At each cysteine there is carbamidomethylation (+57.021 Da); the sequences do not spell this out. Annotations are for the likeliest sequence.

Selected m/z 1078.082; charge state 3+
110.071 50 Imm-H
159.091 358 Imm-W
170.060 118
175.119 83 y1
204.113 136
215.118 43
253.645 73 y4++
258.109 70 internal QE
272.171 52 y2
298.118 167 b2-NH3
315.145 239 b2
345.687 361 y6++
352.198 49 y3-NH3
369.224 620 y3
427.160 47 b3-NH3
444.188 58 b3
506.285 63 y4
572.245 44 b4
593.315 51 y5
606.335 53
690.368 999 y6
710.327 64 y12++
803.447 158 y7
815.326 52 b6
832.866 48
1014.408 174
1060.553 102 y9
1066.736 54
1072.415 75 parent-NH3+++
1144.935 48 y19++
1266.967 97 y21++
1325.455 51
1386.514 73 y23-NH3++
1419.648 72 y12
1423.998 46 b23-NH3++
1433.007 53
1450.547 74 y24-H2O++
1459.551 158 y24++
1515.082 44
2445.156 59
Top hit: WQEQQDEDEDEDEDDEDEQIPSHPPR with a sodium ion in place of a proton (+21.982 Da) (unlocalised)
P(correct): 0.90
Source protein: Glycinin G4 (GY4, P02858) | Location: 276-301 | Observed mass: 3231.224 Da

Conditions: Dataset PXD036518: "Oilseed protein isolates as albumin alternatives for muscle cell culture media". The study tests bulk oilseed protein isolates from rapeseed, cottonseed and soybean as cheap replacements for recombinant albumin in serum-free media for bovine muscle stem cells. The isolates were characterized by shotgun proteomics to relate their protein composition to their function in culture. Sample details: organism: Glycine max; material: soybean protein isolate; extract: alkaline extraction, acid precipitation, soluble at pH 7.2, ultrafiltration 3 kDa. The proteins had been digested by trypsin. Instrument used: Orbitrap Exploris 480. Fragmentation used: HCD.